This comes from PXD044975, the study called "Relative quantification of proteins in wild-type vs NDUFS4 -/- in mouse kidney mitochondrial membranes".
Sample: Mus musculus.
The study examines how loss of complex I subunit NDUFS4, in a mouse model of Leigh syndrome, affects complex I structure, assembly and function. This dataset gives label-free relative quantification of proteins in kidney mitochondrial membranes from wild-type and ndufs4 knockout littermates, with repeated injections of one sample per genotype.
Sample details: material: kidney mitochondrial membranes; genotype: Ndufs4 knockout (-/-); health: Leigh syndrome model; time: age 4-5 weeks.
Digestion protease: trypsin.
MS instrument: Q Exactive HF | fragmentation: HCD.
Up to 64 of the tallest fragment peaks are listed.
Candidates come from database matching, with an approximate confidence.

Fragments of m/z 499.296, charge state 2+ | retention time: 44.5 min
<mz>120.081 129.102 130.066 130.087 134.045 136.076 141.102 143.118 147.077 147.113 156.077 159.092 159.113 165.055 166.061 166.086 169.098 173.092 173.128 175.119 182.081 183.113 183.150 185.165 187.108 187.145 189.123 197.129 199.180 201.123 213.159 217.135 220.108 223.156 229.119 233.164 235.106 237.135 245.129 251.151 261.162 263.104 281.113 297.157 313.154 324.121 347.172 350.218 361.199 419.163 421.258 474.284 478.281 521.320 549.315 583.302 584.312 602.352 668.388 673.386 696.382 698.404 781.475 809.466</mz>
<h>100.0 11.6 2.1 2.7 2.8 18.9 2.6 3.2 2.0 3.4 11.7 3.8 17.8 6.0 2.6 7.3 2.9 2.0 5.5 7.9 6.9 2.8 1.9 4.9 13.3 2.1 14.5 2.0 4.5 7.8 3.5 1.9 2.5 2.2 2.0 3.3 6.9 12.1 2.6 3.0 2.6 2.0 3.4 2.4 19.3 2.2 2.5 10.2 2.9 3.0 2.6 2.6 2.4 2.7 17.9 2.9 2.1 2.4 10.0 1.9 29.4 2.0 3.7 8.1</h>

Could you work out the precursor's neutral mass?
996.577 Da, found by subtracting 1.00728 from the m/z and multiplying the difference by 2.

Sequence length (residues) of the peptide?
Length: 10 residues.

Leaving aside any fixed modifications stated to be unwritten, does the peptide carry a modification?
No modification to report.

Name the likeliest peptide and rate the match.
VHIAGAFIVA (99%)

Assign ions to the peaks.
189.123: y2 +VA
237.135: b2 +VH
350.218: b3 +I
421.258: b4 +A
478.281: b5 +G
549.315: b6 +A
696.382: b7 +F
809.466: b8 +I
521.320: a6
668.388: a7
781.475: a8
185.165: int(IV-CO)
213.159: int(IV)
223.156: int(HI-CO)
233.164: int(FI-CO)
251.151: int(HI)
261.162: int(FI)
347.172: int(AGAF)
120.081: imm. F